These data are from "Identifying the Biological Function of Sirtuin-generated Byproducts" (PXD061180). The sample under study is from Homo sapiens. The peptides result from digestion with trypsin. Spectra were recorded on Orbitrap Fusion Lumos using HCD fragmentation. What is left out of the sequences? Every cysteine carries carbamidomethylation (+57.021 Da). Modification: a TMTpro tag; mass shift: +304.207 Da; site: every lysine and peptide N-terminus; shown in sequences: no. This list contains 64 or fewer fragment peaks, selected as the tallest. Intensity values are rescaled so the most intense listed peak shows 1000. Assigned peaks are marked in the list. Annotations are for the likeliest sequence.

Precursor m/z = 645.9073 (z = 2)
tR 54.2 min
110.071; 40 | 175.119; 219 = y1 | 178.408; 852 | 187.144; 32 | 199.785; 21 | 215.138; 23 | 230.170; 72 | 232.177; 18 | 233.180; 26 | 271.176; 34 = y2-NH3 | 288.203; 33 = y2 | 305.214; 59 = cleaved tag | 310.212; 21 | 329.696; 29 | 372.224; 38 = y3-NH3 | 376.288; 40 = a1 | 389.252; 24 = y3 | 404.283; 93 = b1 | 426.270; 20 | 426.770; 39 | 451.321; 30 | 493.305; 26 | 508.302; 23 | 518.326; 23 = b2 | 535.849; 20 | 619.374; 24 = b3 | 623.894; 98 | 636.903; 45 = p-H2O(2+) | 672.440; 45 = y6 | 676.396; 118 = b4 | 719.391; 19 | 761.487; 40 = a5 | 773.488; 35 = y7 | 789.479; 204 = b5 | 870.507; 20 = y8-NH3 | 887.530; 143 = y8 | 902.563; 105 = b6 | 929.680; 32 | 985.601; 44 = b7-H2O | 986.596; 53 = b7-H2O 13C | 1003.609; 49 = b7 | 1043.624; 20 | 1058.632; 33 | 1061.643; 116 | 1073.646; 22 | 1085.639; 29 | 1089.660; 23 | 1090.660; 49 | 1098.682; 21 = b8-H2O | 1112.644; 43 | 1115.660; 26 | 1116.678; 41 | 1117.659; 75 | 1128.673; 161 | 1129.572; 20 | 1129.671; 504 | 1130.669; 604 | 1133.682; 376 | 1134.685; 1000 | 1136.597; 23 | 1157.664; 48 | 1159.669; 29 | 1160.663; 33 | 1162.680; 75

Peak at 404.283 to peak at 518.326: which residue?
Observed 114.043, residue mass 114.043, matched to asparagine (N).

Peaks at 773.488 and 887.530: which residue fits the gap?
They sit 114.042 apart, and that matches asparagine (N) (residue mass 114.043).

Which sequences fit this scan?
VNTGLLTLR, almost certain